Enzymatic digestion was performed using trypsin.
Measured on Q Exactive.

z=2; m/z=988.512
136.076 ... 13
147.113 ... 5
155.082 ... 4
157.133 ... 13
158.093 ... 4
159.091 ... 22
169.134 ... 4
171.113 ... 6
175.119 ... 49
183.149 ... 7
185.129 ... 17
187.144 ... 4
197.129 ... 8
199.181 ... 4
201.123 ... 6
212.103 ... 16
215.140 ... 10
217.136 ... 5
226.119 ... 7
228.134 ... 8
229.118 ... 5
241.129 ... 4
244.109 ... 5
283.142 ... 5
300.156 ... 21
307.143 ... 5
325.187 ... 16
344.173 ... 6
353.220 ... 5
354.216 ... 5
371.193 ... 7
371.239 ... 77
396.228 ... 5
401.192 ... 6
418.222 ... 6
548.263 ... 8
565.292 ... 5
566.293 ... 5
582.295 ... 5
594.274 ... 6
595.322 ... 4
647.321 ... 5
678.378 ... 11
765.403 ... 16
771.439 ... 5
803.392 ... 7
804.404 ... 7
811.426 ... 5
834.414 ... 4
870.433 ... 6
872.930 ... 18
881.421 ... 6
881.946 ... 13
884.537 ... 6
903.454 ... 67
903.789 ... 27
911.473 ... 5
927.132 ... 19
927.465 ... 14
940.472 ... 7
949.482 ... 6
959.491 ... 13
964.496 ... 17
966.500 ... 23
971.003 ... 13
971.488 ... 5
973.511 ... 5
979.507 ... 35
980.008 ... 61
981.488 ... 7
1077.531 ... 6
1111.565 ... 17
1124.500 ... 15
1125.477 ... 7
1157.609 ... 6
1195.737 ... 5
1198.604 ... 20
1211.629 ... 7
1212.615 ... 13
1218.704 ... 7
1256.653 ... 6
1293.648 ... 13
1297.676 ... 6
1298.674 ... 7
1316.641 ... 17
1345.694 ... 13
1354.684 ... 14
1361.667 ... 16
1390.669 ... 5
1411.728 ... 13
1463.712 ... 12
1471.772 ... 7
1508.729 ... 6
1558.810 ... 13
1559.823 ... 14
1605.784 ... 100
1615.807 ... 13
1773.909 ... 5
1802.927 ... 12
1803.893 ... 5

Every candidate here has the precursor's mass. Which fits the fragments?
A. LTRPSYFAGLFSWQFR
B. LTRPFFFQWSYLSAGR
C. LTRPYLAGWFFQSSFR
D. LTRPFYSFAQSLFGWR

Chosen: D (LTRPFYSFAQSLFGWR). Compare the matched b and y ions: 8 for A, 8 for B, 7 for C and 19 for D.

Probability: 0.99
Annotated peaks:
- y1, 175.119
- y3, 418.222
- y4, 565.292
- y5, 678.378
- y6, 765.403
- y8, 964.496
- y9, 1111.565
- y10, 1198.604
- y11, 1361.667
- y12, 1508.729
- y13, 1605.784
- y13^2, 803.392
- b2, 215.140
- b3, 371.239
- b10, 1211.629
- b11, 1298.674
- b12, 1411.728
- b13, 1558.810
- b14, 1615.807
- y1-NH3, 158.093
- y2-NH3, 344.173
- y3-NH3, 401.192
- y4-NH3, 548.263
- y14-NH3^2, 872.930
- b2-H2O, 197.129
- b3-NH3, 354.216
- a2, 187.144
- parent-H2O^2, 979.507
- parent-NH3^2, 980.008
- internal SL, 201.123
- internal GW, 244.109
- immonium Y, 136.076
- immonium W, 159.091
- b13+i, 1559.823